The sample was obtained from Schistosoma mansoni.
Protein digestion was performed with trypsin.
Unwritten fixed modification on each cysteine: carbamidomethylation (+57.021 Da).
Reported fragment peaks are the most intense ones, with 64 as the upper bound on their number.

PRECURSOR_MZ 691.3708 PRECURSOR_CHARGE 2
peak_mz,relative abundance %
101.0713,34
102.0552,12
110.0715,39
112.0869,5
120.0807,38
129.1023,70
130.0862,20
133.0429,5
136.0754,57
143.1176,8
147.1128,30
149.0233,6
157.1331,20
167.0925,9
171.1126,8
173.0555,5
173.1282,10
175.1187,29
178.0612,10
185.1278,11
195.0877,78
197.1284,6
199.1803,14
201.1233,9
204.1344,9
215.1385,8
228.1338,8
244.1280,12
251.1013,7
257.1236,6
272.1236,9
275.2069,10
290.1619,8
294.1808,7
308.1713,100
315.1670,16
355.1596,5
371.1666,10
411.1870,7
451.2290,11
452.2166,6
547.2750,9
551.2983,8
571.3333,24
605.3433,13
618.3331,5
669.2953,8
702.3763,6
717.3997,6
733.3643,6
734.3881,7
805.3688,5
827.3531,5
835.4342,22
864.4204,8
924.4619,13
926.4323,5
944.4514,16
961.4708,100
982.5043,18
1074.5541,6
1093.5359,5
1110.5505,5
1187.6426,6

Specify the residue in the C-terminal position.
Arginine, R.

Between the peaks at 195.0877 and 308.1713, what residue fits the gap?
The separation is 113.0836, consistent with leucine or isoleucine (L/I) at residue mass 113.0841.

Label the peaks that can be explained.
102.06: Imm-E, 110.07: Imm-H, 112.09: Imm-R-NH3, 136.08: Imm-Y, 167.09: a2+, 175.12: y1+, 195.09: b2+, 290.16: b3-H2O+, 308.17: b3+, 411.19: internal PPSE, 551.30: y4+, 864.42: y7+, 944.45: y8-NH3+, 961.47: y8+, 1074.55: y9+, 1187.64: y10+

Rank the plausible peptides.
GHLIPPSEVNYR
Chance of being right: 0.90
Lower-ranked matches: -
Probable second peptide in the scan: DGVQFTEGCIKK (2+, m/z 691.34): 147.11: y1+, 173.06: b2+, 272.12: b3+, 275.21: y2+, 605.34: y5+, 734.39: y6+, 835.43: y7+, 982.50: y8+